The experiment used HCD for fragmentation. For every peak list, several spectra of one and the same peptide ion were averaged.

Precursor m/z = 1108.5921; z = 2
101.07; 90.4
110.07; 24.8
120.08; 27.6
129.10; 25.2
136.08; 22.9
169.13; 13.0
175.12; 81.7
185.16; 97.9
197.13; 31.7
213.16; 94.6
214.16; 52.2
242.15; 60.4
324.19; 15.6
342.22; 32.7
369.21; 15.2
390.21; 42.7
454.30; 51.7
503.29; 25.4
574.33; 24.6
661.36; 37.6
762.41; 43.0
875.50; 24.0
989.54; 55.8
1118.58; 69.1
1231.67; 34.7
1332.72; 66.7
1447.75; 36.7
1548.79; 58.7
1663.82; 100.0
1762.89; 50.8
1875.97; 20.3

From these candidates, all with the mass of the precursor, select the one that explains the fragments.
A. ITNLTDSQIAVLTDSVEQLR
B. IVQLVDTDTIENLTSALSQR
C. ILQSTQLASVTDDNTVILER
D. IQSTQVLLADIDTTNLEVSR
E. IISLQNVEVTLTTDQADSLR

B = IVQLVDTDTIENLTSALSQR. b and y ion matches: 1 for A, 18 for B, 1 for C, 2 for D and 1 for E.

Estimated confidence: high
Interpreted peaks: 101.07 (immonium Q) | 175.12 (y1+) | 185.16 (a2+) | 213.16 (b2+) | 214.16 (QL-CO internal) | 242.15 (QL internal) | 324.19 (b3-NH3+) | 390.21 (y3+) | 454.30 (b4+) | 503.29 (y4+) | 574.33 (y5+) | 661.36 (y6+) | 762.41 (y7+) | 875.50 (y8+) | 989.54 (y9+) | 1118.58 (y10+) | 1231.67 (y11+) | 1332.72 (y12+) | 1447.75 (y13+) | 1548.79 (y14+) | 1663.82 (y15+) | 1762.89 (y16+) | 1875.97 (y17+)